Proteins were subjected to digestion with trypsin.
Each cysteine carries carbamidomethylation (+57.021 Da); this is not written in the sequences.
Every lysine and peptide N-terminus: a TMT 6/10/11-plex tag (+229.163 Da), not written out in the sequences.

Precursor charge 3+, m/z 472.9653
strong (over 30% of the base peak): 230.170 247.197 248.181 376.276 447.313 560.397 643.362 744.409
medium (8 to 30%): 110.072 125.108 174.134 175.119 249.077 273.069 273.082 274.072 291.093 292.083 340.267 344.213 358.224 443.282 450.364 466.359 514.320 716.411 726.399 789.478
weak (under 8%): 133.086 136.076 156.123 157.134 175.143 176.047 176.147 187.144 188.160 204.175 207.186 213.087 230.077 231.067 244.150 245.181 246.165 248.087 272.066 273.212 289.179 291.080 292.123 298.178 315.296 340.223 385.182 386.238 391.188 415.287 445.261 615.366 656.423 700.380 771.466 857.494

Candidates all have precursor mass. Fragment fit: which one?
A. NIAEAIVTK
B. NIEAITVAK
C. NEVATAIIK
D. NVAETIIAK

Option D, NVAETIIAK. The counts of b and y ions that match are 2 for A, 3 for B, 5 for C and 9 for D.

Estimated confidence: firm
Marked peaks:
y(1)	376.276
y(2)	447.313
y(3)	560.397
b(1)	344.213
b(2)	443.282
b(3)	514.320
b(4)	643.362
b(5)	744.409
b(6)	857.494
b(5)-H2O	726.399
a(2)	415.287
a(4)	615.366
a(5)	716.411
intact tag	230.170